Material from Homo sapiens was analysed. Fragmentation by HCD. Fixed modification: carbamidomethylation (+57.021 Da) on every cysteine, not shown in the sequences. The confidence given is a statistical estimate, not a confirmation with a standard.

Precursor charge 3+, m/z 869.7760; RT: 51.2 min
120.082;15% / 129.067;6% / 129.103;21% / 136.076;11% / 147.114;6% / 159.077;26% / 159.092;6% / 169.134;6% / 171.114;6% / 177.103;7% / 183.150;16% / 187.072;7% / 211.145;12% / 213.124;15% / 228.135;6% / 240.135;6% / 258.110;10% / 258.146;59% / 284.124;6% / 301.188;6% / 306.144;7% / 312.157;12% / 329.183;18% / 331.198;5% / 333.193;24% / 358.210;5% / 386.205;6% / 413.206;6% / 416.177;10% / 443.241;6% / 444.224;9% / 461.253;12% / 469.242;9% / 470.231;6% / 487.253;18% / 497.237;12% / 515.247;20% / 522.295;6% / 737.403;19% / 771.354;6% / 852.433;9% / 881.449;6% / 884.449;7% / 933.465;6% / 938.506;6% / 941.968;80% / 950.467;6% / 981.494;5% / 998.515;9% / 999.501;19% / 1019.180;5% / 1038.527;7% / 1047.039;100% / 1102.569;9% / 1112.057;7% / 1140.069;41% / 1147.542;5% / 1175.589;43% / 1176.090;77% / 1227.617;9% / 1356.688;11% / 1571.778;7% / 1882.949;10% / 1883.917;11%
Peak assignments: immonium F = 120.08; internal AG = 129.07; y1-H2O = 129.10; immonium Y = 136.08; y1 = 147.11; b2 = 159.08; immonium W = 159.09; internal VA = 171.11; internal PL-CO = 183.15; internal GE = 187.07; internal PL = 211.15; internal GVA = 228.14; b3-H2O = 240.14; internal AGE = 258.11; b3 = 258.15; internal GEP = 284.12; a4 = 301.19; internal PVD = 312.16; b4 = 329.18; y2 = 333.19; a5 = 358.21; b5 = 386.21; y3-H2O = 443.24; y3-NH3 = 444.22; y3 = 461.25; a6 = 487.25; b6-H2O = 497.24; b6 = 515.25; internal PLPVD = 522.30; y5 = 737.40; y6 = 852.43; y15-NH3++ = 933.47; y15++ = 941.97; y7-H2O = 981.49; y16++ = 998.52; y7 = 999.50; y17-NH3++ = 1038.53; y17++ = 1047.04; y19++ = 1140.07; y20++ = 1175.59; y20++ iso1 = 1176.09; y9 = 1227.62; y12 = 1571.78; y15 = 1882.95
Ranking:
  TGVAGEPLPVDSEKDIFDYIQWK (confident, 99%)
Modified residues: none; Molecular formula: C120H179N27O38; Precursor mass error: +6.0 ppm; Source protein: DNA polymerase beta (POLB, P06746); Residues the ladder does not order: T1-G2, P9-D11, S12-K14, D15-I16, Y19-I20